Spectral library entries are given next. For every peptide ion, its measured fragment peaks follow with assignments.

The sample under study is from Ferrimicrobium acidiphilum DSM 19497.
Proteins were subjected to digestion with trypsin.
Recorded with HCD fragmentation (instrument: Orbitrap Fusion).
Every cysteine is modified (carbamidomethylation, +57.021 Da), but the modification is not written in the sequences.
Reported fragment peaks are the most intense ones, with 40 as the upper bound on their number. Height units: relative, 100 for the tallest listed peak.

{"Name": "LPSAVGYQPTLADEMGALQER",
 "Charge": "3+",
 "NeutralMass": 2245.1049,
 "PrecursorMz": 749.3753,
 "ms2": [[673.363,100,"y6+"],[816.424,64,"b8+"],[804.404,50,"y7+"],[1048.475,47,"y9+"],[1119.510,42,"y10+"],[545.305,25,"y4+"],[996.516,24,"b10-H2O+"],[933.447,21,"y8+"],[1014.526,20,"b10+"],[555.303,20],[616.341,18,"y5+"],[498.761,18],[432.220,17,"y3+"],[1127.610,15,"b11+"],[688.368,14,"b7+"],[888.394,14],[1050.463,14],[1232.594,14,"y11+"],[498.256,12,"int. PTLAD"],[887.391,12],[586.321,12],[1442.717,11,"b14+"],[1198.646,10,"b12+"],[468.281,10,"b5+"],[627.301,10,"int. PTLADE"],[304.161,8,"y2+"],[507.766,8],[181.097,8],[1313.671,8,"b13+"],[716.353,7,"y13++ isotope"],[715.851,7,"y13++"],[1055.514,7],[245.076,7,"int. DE"],[1171.634,7],[703.343,6],[705.392,6],[1269.527,6],[1430.698,5,"y13+"],[798.413,5,"b8-H2O+"],[316.113,5,"int. ADE"]]}
Match confidence: 98%

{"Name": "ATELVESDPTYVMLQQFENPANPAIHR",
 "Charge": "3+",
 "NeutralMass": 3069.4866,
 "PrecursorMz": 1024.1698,
 "ms2": [[1279.615,100,"y22++ isotope"],[1114.064,74,"y19++ isotope"],[1215.094,47,"y21++ isotope"],[1279.112,44,"y22++"],[1113.564,40,"y19++"],[415.220,31,"b4+"],[1328.648,30,"y23++"],[875.487,28,"y8+"],[302.135,27,"b3+"],[593.354,26,"y5+"],[1214.592,25,"y21++"],[284.125,23,"b3-H2O+"],[1171.578,23,"y20++ isotope"],[173.392,21],[1385.688,17,"y24++ isotope"],[1270.607,17,"y22-NH3++"],[1171.078,14,"y20++"],[514.289,13,"b5+"],[1521.763,12,"y13+"],[496.278,11,"b5-H2O+"],[1265.639,11,"y11+"],[1393.692,11,"y12+"],[989.528,11,"y9+"],[1766.880,11,"y15+ isotope"],[1118.574,10,"y10+"],[1634.830,10,"y14+"],[312.179,9,"y2+"],[1765.872,9,"y15+"],[486.293,9,"a5+"],[387.225,8,"a4+"],[1206.574,7],[707.396,7,"y6+"],[173.092,7,"b2+"],[1385.196,7,"y24++"],[1270.111,6,"y22-H2O++"],[344.183,5,"int. TEL"],[1105.053,5,"y19-NH3++"],[643.332,5,"b6+"],[397.208,5,"b4-H2O+"],[1320.130,4,"y23-NH3++"]]}
Match confidence: 99%